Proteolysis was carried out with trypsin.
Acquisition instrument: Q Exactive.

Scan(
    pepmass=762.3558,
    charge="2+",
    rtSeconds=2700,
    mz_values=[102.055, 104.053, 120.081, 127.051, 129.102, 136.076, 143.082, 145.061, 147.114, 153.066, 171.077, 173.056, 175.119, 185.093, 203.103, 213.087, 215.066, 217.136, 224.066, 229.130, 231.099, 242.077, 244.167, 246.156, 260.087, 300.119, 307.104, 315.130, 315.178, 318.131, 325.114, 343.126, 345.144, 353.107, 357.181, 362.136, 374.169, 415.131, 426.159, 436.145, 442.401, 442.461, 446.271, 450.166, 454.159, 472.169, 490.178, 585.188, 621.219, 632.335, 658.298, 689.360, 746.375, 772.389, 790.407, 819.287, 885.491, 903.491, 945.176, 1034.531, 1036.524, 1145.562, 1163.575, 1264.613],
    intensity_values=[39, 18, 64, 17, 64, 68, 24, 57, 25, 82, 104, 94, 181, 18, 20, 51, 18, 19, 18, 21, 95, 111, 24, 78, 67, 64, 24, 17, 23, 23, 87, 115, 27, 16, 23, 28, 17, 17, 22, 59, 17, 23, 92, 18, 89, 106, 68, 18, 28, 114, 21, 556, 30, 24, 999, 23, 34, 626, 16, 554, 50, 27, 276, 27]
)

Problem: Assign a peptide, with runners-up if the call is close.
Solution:
1) N(deam)GSTEMLTGGETVAR (prob. 98%)

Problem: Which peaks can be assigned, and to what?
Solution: imm(E) at 102.055 | imm(M) at 104.053 | a2 at 145.061 | b2 at 173.056 | y1 at 175.119 | int TE-28 at 203.103 | int TE-18 at 213.087 | y2-17 at 229.130 | int TE at 231.099 | b3-18 at 242.077 | y2 at 246.156 | b3 at 260.087 | int STE-18 at 300.119 | int STE at 318.131 | b4-18 at 343.126 | int TEM at 362.136 | y4 at 446.271 | b5-18 at 472.169 | b5 at 490.178 | b6 at 621.219 | y6 at 632.335 | y7 at 689.360 | y8-18 at 772.389 | y8 at 790.407 | y9 at 903.491 | y10 at 1034.531 | y11-18 at 1145.562 | y11 at 1163.575 | y12 at 1264.613